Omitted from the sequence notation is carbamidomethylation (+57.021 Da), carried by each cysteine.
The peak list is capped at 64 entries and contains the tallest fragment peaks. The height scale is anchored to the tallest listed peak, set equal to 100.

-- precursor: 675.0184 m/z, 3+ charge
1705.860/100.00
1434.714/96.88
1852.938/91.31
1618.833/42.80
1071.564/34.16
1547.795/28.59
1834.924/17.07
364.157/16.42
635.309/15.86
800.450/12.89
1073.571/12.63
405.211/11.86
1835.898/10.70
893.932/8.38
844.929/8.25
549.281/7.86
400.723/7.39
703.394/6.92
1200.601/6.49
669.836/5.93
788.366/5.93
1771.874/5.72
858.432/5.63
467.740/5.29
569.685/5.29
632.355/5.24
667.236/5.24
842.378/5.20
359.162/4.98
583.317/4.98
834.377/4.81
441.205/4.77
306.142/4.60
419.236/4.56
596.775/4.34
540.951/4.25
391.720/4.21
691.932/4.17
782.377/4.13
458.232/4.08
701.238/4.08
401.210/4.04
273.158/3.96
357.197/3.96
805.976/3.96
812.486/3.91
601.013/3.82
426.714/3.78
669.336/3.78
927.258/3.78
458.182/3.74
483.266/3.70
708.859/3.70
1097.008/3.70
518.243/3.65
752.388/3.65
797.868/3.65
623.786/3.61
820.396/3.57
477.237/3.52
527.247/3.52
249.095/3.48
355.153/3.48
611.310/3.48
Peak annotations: 306.14 int(FSA), 364.16 int(PHE), 391.72 y8-H2O²⁺, 400.72 y8²⁺, 405.21 b4, 419.24 int(ALPH), 458.23 b5-H2O, 467.74 b9-H2O²⁺, 632.36 y6, 669.34 y13²⁺, 669.84 y13²⁺ M+1, 703.39 y7, 708.86 y14-H2O²⁺, 782.38 b16²⁺, 800.45 y8, 844.93 y17-NH3²⁺, 1071.56 y11, 1200.60 y12, 1434.71 y14, 1547.80 y15, 1618.83 y16, 1705.86 y17, 1834.92 y18-H2O, 1835.90 y18-NH3, 1852.94 y18
Potential peptides:
- GLFSALPHEPSSPADGVTLK 0.99
Modifications: none
Chemical formula: C91H143N23O29
Monoisotopic mass: 2022.0422 Da
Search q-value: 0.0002
From protein: Laminin subunit alpha-3 (Lama3, Q61789)
Protein positions: 1087-1106
Protein's organism: Mus musculus

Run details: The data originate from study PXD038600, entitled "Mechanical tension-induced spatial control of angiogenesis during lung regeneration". The sample was obtained from Mus musculus. Experimental condition: strain: C57BL/6; material: lung; extract: extracellular matrix. Protease used: trypsin. Data acquired on Q Exactive HF.